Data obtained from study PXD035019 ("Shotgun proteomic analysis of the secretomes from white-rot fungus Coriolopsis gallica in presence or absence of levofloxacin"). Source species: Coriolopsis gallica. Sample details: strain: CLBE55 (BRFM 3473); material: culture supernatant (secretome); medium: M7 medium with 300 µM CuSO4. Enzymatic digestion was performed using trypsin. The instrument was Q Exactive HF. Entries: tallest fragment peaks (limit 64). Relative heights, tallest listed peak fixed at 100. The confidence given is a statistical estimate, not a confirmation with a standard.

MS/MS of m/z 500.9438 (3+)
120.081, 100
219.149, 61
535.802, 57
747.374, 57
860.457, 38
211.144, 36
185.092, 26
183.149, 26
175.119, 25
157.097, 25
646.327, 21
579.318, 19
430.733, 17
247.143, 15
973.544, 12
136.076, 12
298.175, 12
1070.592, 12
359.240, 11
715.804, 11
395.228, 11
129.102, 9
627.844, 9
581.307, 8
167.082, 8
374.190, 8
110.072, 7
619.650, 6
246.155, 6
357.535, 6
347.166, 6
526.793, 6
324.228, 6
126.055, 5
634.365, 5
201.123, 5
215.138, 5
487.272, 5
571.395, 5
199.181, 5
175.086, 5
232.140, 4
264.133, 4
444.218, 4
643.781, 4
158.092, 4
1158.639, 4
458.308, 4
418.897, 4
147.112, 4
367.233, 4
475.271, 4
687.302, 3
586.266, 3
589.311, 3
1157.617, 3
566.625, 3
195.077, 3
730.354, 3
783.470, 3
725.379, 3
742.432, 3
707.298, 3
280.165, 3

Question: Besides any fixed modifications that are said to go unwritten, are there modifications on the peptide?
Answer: The answer is no.

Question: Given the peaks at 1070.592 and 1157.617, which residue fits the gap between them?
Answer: It works out to 87.025, which fits serine (S) (residue mass 87.032).

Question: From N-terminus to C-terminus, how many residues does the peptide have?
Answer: 14 residues long.

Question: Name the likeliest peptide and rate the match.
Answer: VFPSPLITGNKGDR, probability 0.99

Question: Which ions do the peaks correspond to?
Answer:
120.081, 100 immonium F
219.149, 61 a2
535.802, 57 y10++
747.374, 57 y7
860.457, 38 y8
211.144, 36 internal PL
185.092, 26 internal PS
183.149, 26 internal PL-CO
175.119, 25 y1
157.097, 25 internal PS-CO
646.327, 21 y6
579.318, 19 y11++
430.733, 17 y8++
247.143, 15 b2
973.544, 12 y9
136.076, 12 ?
298.175, 12 internal SPL
1070.592, 12 y10
359.240, 11 ?
715.804, 11 ?
395.228, 11 internal PSPL
129.102, 9 ?
627.844, 9 y12++
581.307, 8 ?
167.082, 8 internal PS-H2O
374.190, 8 y7++
110.072, 7 ?
619.650, 6 ?
246.155, 6 ?
357.535, 6 ?
347.166, 6 y3
526.793, 6 y10-H2O++
324.228, 6 internal PLI
126.055, 5 ?
634.365, 5 ?
201.123, 5 ?
215.138, 5 internal IT
487.272, 5 y9++
571.395, 5 ?
199.181, 5 ?
175.086, 5 ?
232.140, 4 ?
264.133, 4 ?
444.218, 4 ?
643.781, 4 ?
158.092, 4 y1-NH3
1158.639, 4 y11 13C
458.308, 4 ?
418.897, 4 y12+++
147.112, 4 ?
367.233, 4 ?
475.271, 4 ?
687.302, 3 ?
586.266, 3 ?
589.311, 3 y5
1157.617, 3 y11
566.625, 3 ?
195.077, 3 ?
730.354, 3 y7-NH3
783.470, 3 ?
725.379, 3 ?
742.432, 3 ?
707.298, 3 ?
280.165, 3 internal SPL-H2O